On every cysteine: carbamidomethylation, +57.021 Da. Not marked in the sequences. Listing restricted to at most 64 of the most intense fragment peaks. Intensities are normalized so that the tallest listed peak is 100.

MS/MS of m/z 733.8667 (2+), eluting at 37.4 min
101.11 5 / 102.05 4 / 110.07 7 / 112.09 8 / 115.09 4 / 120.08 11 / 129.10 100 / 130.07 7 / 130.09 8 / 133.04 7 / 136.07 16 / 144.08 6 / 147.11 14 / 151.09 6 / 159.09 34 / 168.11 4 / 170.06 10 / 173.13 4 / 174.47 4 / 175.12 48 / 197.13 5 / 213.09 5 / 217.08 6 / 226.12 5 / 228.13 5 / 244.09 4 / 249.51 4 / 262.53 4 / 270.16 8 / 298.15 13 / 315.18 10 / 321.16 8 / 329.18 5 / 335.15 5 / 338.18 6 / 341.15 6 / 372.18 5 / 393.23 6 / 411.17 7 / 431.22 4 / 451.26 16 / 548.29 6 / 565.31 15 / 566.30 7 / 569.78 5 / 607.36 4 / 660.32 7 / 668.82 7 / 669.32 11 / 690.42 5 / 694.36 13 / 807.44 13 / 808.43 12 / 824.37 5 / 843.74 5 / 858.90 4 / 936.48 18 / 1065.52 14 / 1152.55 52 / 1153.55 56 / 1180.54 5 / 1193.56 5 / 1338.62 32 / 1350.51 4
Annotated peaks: a1 101.11, imm. E 102.05, imm. R-NH3 112.09, imm. Y 136.07, imm. W 159.09, y1 175.12, SE internal 217.08, NL internal 228.13, EN internal 244.09, b2-NH3 298.15, b2 315.18, y2-NH3 321.16, y2 338.18, y3 451.26, y4-NH3 548.29, y4 565.31, y5 694.36, y6 807.44, y7 936.48, y8 1065.52, y9 1152.55, y9 13C 1153.55, y10 1338.62
Putative peptide: KWSEEIENLYR
Reliability: very high, 99%
Modifications: none
Error: -0.9 ppm
Intensity explained: 54%
Bond coverage: 10 of 10
Residues the ladder does not order: none

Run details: Sample conditions: run type: standard. Fragmentation was carried out by HCD. The sample consists of synthetic peptides.